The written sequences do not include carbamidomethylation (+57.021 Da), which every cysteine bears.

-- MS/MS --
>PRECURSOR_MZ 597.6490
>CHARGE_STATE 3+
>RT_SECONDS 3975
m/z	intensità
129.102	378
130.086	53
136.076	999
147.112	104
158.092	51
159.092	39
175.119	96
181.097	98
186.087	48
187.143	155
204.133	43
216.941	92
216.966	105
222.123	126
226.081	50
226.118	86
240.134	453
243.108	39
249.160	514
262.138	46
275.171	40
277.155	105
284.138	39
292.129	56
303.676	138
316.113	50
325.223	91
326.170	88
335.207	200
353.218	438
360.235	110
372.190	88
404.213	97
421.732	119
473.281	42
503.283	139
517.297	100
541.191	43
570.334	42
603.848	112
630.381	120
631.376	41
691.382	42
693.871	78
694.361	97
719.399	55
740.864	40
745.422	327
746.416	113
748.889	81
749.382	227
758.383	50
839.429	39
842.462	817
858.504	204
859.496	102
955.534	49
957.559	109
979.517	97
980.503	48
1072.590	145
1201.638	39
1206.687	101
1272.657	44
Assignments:
- y1+, 147.112
- y2+, 262.138
- y4+, 503.283
- y5+, 631.376
- y6+, 745.422
- y7+, 858.504
- y8+, 957.559
- y9+, 1072.590
- y10+, 1201.638
- y11+, 1272.657
- y12++, 693.871
- y14++, 839.429
- b2+, 277.155
- y1-H2O+, 129.102
- y1-NH3+, 130.086
- y3-H2O+, 372.190
- y13-H2O++, 748.889
- y13-NH3++, 749.382
- a2+, 249.160
- int. AED, 316.113
- imm Y, 136.076
Leading candidate: LYQNAEDVINKLQDK, 99%
PTMs: none
Monoisotopic mass: 1789.9210 Da
Precursor error: +2.3 ppm
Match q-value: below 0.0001
Residues whose order the peaks leave open: L12-Q13

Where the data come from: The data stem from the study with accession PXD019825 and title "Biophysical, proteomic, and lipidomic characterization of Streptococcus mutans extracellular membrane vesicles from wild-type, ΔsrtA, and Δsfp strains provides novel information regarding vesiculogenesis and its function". The specimen is from Streptococcus mutans serotype C. Enzymatic digestion was performed using trypsin. Data acquired on Q Exactive HF.